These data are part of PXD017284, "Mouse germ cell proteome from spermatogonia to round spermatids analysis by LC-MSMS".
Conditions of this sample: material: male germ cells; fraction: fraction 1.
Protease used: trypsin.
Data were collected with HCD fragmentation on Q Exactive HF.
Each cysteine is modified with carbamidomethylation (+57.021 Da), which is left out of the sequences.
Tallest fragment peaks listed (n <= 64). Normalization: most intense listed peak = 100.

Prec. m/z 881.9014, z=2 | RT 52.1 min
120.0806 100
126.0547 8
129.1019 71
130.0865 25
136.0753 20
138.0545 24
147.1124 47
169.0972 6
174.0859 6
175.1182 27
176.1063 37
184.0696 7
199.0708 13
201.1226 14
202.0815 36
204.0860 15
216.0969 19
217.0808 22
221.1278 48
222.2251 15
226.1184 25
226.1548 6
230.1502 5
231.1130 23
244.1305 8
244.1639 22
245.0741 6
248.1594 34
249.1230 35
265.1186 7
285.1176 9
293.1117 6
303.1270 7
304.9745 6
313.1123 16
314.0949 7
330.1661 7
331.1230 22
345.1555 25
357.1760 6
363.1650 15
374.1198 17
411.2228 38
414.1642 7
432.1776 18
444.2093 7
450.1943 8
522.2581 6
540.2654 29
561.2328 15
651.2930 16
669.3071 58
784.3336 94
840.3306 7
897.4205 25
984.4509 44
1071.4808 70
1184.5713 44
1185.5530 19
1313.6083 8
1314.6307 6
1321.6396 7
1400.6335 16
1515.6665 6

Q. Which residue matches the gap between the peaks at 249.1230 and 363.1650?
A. The spacing comes out at 114.0420. That corresponds to asparagine (N), residue mass 114.0429.

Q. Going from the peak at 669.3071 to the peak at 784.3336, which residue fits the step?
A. A gap of 115.0265 fits asparagine (N) with deamidation, residue mass 115.0269.

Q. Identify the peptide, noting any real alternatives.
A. FTNSELSSLN(deam)EEYTK (confidence 99%)

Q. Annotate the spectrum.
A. immonium F at 120.0806, y1-H2O at 129.1019, y1-NH3 at 130.0865, immonium Y at 136.0753, y1 at 147.1124, int. NS-CO at 174.0859, int. NS-H2O at 184.0696, int. SE-H2O at 199.0708, int. LS at 201.1226, int. NS at 202.0815, int. TN at 216.0969, int. SE at 217.0808, a2 at 221.1278, y2-H2O at 230.1502, b2-H2O at 231.1130, int. N(deam)E at 245.0741, y2 at 248.1594, b2 at 249.1230, int. YT at 265.1186, int. TNS-H2O at 285.1176, int. EY at 293.1117, int. TNS at 303.1270, int. NSE-H2O at 313.1123, int. SEL at 330.1661, int. NSE at 331.1230, b3-H2O at 345.1555, b3 at 363.1650, int. N(deam)EE at 374.1198, y3 at 411.2228, int. NSEL at 444.2093, b4 at 450.1943, y4-H2O at 522.2581, y4 at 540.2654, b5-H2O at 561.2328, y5-H2O at 651.2930, y5 at 669.3071, y6 at 784.3336, y7 at 897.4205, y8 at 984.4509, y9 at 1071.4808, y10 at 1184.5713, y11 at 1313.6083, y12 at 1400.6335

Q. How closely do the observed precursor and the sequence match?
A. The m/z should be 881.9045 in theory, so the error is -3.5 ppm.

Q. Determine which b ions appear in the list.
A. b2, b3 and b4.